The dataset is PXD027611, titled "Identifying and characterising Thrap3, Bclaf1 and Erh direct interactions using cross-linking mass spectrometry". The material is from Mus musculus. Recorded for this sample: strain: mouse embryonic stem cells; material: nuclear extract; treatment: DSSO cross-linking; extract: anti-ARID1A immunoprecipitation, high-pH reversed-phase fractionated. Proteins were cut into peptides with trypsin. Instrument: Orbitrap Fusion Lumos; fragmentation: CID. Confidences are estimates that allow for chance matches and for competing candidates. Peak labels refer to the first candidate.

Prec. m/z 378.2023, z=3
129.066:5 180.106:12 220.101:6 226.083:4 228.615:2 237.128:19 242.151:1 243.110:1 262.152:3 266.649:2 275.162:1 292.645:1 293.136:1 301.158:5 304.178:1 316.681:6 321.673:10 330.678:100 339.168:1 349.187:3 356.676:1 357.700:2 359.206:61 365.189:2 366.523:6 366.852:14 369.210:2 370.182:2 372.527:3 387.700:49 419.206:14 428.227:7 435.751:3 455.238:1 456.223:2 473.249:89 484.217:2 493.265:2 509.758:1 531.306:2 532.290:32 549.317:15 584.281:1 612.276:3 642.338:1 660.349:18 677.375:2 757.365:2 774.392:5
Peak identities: y3(2+) = 180.11 | y4-NH3(2+) = 228.62 | y4(2+) = 237.13 | LQ internal = 242.15 | QN internal = 243.11 | y2 = 262.15 | b4(2+) = 266.65 | y5-NH3(2+) = 292.65 | y5(2+) = 301.16 | b2 = 304.18 | b5-H2O(2+) = 321.67 | b5(2+) = 330.68 | y6-NH3(2+) = 349.19 | y6(2+) = 357.70 | y3 = 359.21 | parent-NH3(3+) = 372.53 | b6(2+) = 387.70 | b3 = 419.21 | y4-H2O = 455.24 | y4-NH3 = 456.22 | y4 = 473.25 | b4 = 532.29 | y5-NH3 = 584.28 | b5-H2O = 642.34 | b5 = 660.35 | b6-NH3 = 757.37 | b6 = 774.39
Leading candidate: RFDLQNPSR
Confidence: high
Also possible: none
Theoretical neutral mass: 1131.5785 Da | Explained intensity: 83% | Backbone bonds with an ion: 6 of 8 | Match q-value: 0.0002 | From protein: SWI/SNF complex subunit SMARCC1 (Smarcc1, P97496) | Protein positions: 135-143 | Organism: Mus musculus